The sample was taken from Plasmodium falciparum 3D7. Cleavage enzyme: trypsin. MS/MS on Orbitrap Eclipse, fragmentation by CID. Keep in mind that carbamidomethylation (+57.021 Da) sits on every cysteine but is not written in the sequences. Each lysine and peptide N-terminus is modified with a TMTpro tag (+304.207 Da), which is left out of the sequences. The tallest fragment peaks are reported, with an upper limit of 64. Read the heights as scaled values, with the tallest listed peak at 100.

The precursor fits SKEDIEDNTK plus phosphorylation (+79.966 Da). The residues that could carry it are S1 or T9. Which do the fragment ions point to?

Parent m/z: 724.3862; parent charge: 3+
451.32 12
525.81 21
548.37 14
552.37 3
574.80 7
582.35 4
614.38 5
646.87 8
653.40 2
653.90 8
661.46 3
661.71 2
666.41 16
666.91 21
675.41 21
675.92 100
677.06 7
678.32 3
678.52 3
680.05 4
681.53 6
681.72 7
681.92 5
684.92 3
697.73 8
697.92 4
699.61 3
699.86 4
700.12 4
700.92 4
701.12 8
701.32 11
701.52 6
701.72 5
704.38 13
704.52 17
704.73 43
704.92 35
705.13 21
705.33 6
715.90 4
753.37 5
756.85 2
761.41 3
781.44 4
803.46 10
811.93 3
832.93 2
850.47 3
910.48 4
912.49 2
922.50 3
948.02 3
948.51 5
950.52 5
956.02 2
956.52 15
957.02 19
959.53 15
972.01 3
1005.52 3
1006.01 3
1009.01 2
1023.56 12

A modification at S1 accounts for b4(2+) at 574.80, y3 at 666.41 and y6 at 1023.56, whereas one at T9 does not. The residue carrying it is S1: S(+79.97)KEDIEDNTK.

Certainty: secure
Fragment matches:
451.32 y1
552.37 y2
666.41 y3
781.44 y4
910.48 y5
1023.56 y6
850.47 y9(2+)
574.80 b4(2+)
753.37 b7(2+)
525.81 b4-98(2+)
582.35 b5-98(2+)
646.87 b6-98(2+)
704.38 b7-98(2+)
761.41 b8-98(2+)
811.93 b9-98(2+)